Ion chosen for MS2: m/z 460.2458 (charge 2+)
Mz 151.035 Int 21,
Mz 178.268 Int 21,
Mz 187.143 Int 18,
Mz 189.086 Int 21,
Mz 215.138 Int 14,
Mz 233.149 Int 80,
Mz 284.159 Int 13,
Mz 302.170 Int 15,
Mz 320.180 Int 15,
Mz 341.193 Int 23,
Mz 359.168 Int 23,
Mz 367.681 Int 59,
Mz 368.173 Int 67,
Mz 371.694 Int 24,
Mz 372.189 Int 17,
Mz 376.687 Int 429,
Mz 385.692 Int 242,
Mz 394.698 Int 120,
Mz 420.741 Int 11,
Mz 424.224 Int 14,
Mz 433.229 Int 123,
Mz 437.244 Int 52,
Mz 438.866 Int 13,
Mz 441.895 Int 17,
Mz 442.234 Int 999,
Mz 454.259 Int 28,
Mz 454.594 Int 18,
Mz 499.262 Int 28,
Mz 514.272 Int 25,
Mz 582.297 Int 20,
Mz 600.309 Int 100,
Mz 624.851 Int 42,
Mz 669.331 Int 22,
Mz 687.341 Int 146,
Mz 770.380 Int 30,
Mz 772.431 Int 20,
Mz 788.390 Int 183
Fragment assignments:
215.14  y2-18
233.15  y2
302.17  y3-18
320.18  y3
341.19  b3
385.69  b8-18^2
394.70  b8^2
499.26  b5
582.30  b6-18
600.31  b6
669.33  b7-18
687.34  b7
770.38  b8-18
788.39  b8
Candidates, best first: {"SPRGTTSTL": "65%", "PSRTGTSTL": "20%"}
Another sequence also explains some of the peaks.
Precursor neutral mass: 918.477 Da

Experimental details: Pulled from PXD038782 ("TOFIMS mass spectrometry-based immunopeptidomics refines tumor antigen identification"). In terms of species, the sample is from Homo sapiens. Recorded for this sample: extract: HLA ligand immunoaffinity purification; method: Orbitrap Fusion Lumos DDA. No enzymatic digestion preceded the measurement of these peptides. The fragmentation method was CID.